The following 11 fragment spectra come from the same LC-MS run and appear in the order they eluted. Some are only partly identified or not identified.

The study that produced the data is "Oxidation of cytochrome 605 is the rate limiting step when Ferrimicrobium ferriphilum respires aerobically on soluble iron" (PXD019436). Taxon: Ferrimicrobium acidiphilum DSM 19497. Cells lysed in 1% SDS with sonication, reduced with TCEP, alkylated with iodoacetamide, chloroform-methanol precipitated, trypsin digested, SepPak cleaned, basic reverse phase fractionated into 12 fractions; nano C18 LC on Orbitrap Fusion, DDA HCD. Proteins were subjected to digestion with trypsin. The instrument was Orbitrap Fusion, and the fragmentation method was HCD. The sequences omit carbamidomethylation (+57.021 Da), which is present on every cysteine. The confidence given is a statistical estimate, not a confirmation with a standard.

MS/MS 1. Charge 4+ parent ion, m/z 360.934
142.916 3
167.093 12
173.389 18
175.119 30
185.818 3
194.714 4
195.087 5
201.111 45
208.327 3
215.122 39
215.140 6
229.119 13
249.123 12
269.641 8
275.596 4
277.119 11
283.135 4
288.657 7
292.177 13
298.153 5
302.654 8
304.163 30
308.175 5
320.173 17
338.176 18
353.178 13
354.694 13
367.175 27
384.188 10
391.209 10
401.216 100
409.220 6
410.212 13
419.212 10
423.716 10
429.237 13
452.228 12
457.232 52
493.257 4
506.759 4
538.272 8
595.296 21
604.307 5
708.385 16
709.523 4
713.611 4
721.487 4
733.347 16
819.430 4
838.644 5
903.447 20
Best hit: RYHFELGHPER [99%]
Cleavages seen: 9 of 10 | Observed mass: 1439.707 Da | Order taken from the database: R1-Y2
Assigned peaks: 175.119 y1, 304.163 y2, 401.216 y3, 201.111 y3++, 538.272 y4, 269.641 y4++, 595.296 y5, 298.153 y5++, 708.385 y6, 354.694 y6++, 419.212 y7++, 320.173 b2, 457.232 b3, 229.119 b3++, 302.654 b4++, 733.347 b5, 367.175 b5++, 423.716 b6++, 903.447 b7, 452.228 b7++, 384.188 y3-NH3, 410.212 y7-H2O++, 292.177 a2, 429.237 a3, 167.093 internal GH-CO, 195.087 internal GH, 249.123 internal FE-CO, 277.119 internal FE, 308.175 internal LGH

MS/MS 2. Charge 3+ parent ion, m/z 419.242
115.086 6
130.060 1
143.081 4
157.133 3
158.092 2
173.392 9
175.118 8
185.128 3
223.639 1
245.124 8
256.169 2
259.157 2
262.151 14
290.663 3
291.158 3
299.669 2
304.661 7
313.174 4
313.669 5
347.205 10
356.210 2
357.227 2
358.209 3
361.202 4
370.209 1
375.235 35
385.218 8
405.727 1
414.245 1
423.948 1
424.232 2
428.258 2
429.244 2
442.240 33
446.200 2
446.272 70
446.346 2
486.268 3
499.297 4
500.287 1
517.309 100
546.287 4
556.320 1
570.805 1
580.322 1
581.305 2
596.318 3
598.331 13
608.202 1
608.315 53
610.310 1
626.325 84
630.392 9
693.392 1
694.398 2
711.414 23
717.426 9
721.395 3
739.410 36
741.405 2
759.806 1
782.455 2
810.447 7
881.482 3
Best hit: RVEGPSIAALSR [99%]
Cleavages seen: 9 of 11 | Observed mass: 1254.704 Da | Order taken from the database: R1-E3
Assigned peaks: 175.118 y1, 262.151 y2, 375.235 y3, 446.272 y4, 223.639 y4++, 517.309 y5, 259.157 y5++, 630.392 y6, 717.426 y7, 385.218 b3, 442.240 b4, 626.325 b6, 313.669 b6++, 739.410 b7, 370.209 b7++, 810.447 b8, 405.727 b8++, 881.482 b9, 158.092 y1-NH3, 245.124 y2-NH3, 358.209 y3-NH3, 428.258 y4-H2O, 429.244 y4-NH3, 499.297 y5-H2O, 500.287 y5-NH3, 424.232 b4-H2O, 608.315 b6-H2O, 304.661 b6-H2O++, 721.395 b7-H2O, 361.202 b7-H2O++, 357.227 a3, 414.245 a4, 598.331 a6, 711.414 a7, 782.455 a8, 115.086 internal AA-CO, 143.081 internal AA, 157.133 internal IA-CO, 185.128 internal IA

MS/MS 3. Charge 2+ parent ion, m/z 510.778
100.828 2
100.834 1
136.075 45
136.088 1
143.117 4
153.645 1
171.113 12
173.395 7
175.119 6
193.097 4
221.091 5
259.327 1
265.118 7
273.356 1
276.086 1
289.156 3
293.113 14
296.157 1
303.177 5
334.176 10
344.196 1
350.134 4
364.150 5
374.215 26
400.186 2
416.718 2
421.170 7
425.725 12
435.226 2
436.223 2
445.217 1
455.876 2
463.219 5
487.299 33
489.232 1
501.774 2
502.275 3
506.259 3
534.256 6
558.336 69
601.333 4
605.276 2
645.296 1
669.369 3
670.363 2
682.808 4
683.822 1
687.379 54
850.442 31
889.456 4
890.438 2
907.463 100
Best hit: IGYEALAQR [99%]
Cleavages seen: 8 of 8 | Observed mass: 1019.541 Da | Order taken from the database: none
Assigned peaks: 175.119 y1, 303.177 y2, 374.215 y3, 487.299 y4, 558.336 y5, 687.379 y6, 344.196 y6++, 850.442 y7, 425.725 y7++, 907.463 y8, 171.113 b2, 334.176 b3, 463.219 b4, 534.256 b5, 669.369 y6-H2O, 416.718 y7-H2O++, 889.456 y8-H2O, 890.438 y8-NH3, 143.117 a2, 435.226 a4, 506.259 a5, 501.774 parent-H2O++, 193.097 internal GY-CO, 221.091 internal GY, 265.118 internal YE-CO, 293.113 internal YE, 350.134 internal GYE, 364.150 internal YEA, 421.170 internal GYEA, 136.075 immonium Y, 502.275 parent-H2O++ isotope

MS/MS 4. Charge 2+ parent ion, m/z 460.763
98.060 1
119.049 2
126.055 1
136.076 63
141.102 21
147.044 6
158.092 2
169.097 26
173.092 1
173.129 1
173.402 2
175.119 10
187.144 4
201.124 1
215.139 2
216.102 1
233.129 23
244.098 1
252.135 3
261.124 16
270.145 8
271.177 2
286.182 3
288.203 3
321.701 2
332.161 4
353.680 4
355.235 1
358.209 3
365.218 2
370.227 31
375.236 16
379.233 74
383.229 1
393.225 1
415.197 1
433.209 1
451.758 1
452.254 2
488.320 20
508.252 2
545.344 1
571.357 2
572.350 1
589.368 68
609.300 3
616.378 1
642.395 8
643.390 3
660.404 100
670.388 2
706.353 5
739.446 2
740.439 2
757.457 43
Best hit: YPATISIR [99%]
Cleavages seen: 7 of 7 | Observed mass: 919.511 Da | Order taken from the database: none
Assigned peaks: 175.119 y1, 288.203 y2, 375.236 y3, 488.320 y4, 589.368 y5, 660.404 y6, 757.457 y7, 379.233 y7++, 261.124 b2, 332.161 b3, 433.209 b4, 158.092 y1-NH3, 271.177 y2-NH3, 358.209 y3-NH3, 571.357 y5-H2O, 286.182 y5-H2O++, 642.395 y6-H2O, 321.701 y6-H2O++, 739.446 y7-H2O, 370.227 y7-H2O++, 415.197 b4-H2O, 233.129 a2, 451.758 parent-H2O++, 452.254 parent-NH3++, 141.102 internal PA-CO, 169.097 internal PA, 173.092 internal AT, 173.129 internal IS-CO, 201.124 internal IS, 252.135 internal PAT-H2O, 270.145 internal PAT, 383.229 internal PATI, 136.076 immonium Y
Likely co-fragmented peptide: LTPTDFAR/2 at m/z 460.75, with 215.139 b2, 393.225 y3, 508.252 y4, 609.300 y5, 706.353 y6

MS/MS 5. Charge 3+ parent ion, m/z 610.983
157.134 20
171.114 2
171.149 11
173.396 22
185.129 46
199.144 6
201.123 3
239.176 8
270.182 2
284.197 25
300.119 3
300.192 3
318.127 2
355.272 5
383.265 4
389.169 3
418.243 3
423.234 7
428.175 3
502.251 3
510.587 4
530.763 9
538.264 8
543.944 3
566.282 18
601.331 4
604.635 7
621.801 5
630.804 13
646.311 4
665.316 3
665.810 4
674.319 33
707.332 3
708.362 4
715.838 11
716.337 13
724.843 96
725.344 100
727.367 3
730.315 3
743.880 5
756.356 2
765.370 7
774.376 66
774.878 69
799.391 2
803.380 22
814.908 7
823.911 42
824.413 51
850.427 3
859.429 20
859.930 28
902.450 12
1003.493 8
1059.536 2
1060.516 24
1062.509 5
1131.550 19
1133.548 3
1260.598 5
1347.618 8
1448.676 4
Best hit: IAVVTSEAGTVQHDFTR [99%]
Cleavages seen: 13 of 16 | Observed mass: 1829.927 Da | Order taken from the database: Q12-H13, F15-R17
Assigned peaks: 423.234 y3, 538.264 y4, 803.380 y6, 902.450 y7, 1003.493 y8, 502.251 y8++, 1060.516 y9, 530.763 y9++, 1131.550 y10, 566.282 y10++, 1260.598 y11, 630.804 y11++, 1347.618 y12, 674.319 y12++, 1448.676 y13, 724.843 y13++, 774.376 y14++, 823.911 y15++, 859.429 y16++, 185.129 b2, 284.197 b3, 383.265 b4, 621.801 y11-H2O++, 665.316 y12-H2O++, 665.810 y12-NH3++, 715.838 y13-H2O++, 765.370 y14-H2O++, 814.908 y15-H2O++, 850.427 y16-H2O++, 157.134 a2, 355.272 a4, 171.114 internal AV, 171.149 internal VV-CO, 199.144 internal VV, 201.123 internal VT, 270.182 internal AVV, 300.119 internal TSE-H2O, 300.192 internal VVT, 318.127 internal TSE, 389.169 internal TSEA, 716.337 y13-H2O++ isotope, 725.344 y13++ isotope, 774.878 y14++ isotope, 824.413 y15++ isotope, 859.930 y16++ isotope

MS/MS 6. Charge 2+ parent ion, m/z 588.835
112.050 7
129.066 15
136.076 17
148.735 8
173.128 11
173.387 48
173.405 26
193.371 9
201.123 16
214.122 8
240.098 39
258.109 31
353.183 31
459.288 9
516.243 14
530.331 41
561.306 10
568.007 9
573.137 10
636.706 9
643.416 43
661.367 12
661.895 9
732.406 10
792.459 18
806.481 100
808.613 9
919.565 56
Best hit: EQIYIANVVK [99%]
Cleavages seen: 4 of 9 | Observed mass: 1175.655 Da | Order taken from the database: E1-Q2, A6-K10
Assigned peaks: 530.331 y5, 643.416 y6, 806.481 y7, 919.565 y8, 258.109 b2, 240.098 b2-H2O, 353.183 b3-H2O, 516.243 b4-H2O, 136.076 immonium Y

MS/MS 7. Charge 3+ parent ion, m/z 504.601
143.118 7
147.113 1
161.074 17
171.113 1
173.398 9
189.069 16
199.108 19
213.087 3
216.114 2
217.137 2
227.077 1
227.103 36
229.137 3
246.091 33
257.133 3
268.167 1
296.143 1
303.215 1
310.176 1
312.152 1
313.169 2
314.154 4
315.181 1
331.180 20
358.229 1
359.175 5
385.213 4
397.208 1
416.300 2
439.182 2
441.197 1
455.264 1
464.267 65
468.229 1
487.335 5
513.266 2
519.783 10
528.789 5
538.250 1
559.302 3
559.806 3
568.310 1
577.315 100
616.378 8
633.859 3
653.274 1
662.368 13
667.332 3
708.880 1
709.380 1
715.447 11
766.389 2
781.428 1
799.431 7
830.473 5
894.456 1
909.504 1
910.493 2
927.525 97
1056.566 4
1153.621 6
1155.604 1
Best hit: GMGLPEPDVEALRK [99%]
Cleavages seen: 12 of 13 | Observed mass: 1510.781 Da | Order taken from the database: G1-M2
Assigned peaks: 147.113 y1, 303.215 y2, 416.300 y3, 487.335 y4, 616.378 y5, 715.447 y6, 358.229 y6++, 830.473 y7, 927.525 y8, 464.267 y8++, 1056.566 y9, 528.789 y9++, 1153.621 y10, 577.315 y10++, 633.859 y11++, 662.368 y12++, 189.069 b2, 246.091 b3, 359.175 b4, 910.493 y8-NH3, 455.264 y8-H2O++, 519.783 y9-H2O++, 568.310 y10-H2O++, 161.074 a2, 331.180 a4, 143.118 internal GL-CO, 171.113 internal GL, 199.108 internal PE-CO, 213.087 internal PD, 227.103 internal PE, 268.167 internal GLP, 397.208 internal GLPE, 439.182 internal PEPD, 441.197 internal EPDV, 538.250 internal PEPDV

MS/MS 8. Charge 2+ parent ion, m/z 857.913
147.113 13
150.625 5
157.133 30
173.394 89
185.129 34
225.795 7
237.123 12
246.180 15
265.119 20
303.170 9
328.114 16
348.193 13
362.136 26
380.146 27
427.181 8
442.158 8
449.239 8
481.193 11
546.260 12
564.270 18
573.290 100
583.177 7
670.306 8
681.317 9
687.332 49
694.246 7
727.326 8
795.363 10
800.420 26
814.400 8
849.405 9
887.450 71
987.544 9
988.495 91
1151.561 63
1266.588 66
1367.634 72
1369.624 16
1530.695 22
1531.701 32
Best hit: ALYTDYTSLNPDDVK [99%]
Cleavages seen: 11 of 14 | Observed mass: 1713.811 Da | Order taken from the database: A1-L2, P11-D13
Assigned peaks: 147.113 y1, 246.180 y2, 573.290 y5, 687.332 y6, 800.420 y7, 887.450 y8, 988.495 y9, 1151.561 y10, 1266.588 y11, 1367.634 y12, 1530.695 y13, 185.129 b2, 348.193 b3, 449.239 b4, 564.270 b5, 727.326 b6, 670.306 y6-NH3, 546.260 b5-H2O, 157.133 a2, 849.405 parent-NH3++, 237.123 internal YT-CO, 265.119 internal YT, 328.114 internal PDD, 362.136 internal YTD-H2O, 380.146 internal YTD, 427.181 internal PDDV, 442.158 internal NPDD, 481.193 internal TDYT, 1531.701 y13 isotope

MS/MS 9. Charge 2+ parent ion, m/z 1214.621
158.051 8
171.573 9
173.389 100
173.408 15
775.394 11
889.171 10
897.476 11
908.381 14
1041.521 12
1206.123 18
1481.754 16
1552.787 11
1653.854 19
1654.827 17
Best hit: SPYGVTGITAGEVEAVHEITLER [60%]
Observed mass: 2427.227 Da
Assigned peaks: 897.476 y7, 1481.754 y13, 1552.787 y14, 775.394 b8

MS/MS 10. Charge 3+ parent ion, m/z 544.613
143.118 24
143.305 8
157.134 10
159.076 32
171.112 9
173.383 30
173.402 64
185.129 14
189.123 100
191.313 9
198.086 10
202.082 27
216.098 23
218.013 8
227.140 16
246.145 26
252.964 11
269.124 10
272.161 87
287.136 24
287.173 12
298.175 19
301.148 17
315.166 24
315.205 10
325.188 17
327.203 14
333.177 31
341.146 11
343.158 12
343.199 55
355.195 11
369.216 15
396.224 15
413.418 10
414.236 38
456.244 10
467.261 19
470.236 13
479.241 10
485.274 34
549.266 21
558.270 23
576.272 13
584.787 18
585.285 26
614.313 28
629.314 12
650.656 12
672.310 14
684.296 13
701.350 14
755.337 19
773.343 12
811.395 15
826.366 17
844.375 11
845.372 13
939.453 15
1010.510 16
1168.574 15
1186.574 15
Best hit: SALAAAESQANTALSGGL [99%]
Cleavages seen: 11 of 17 | Observed mass: 1630.817 Da | Order taken from the database: S1-A2, Q9-A13, G17-L18
Assigned peaks: 189.123 y2, 246.145 y3, 333.177 y4, 159.076 b2, 272.161 b3, 343.199 b4, 414.236 b5, 485.274 b6, 614.313 b7, 701.350 b8, 1186.574 b13, 171.112 y2-H2O, 315.166 y4-H2O, 325.188 b4-H2O, 396.224 b5-H2O, 467.261 b6-H2O, 811.395 b9-H2O, 315.205 a4, 157.134 internal AL-CO, 185.129 internal AL, 198.086 internal SQ-H2O, 202.082 internal SGG, 216.098 internal SQ, 269.124 internal SQA-H2O, 287.136 internal SQA, 327.203 internal ALAA

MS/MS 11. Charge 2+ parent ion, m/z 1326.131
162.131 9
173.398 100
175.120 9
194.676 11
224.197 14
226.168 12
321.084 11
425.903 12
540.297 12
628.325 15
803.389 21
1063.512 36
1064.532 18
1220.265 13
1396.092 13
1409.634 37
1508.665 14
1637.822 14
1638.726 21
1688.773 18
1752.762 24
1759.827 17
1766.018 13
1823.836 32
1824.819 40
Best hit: VTVEQASIADEVCSVLM[Oxidation]GDDVELR [90%]
Cleavages seen: 7 of 23 | Observed mass: 2650.247 Da | Order taken from the database: V1-A6, S7-I8, D10-V12, C13-V15, L16-M17, G18-L23
Assigned peaks: 175.120 y1, 803.389 y7, 1063.512 y9, 1409.634 y12, 1752.762 y15, 1823.836 y16, 628.325 b6, 1688.773 y15-CH4SO, 1759.827 y16-CH4SO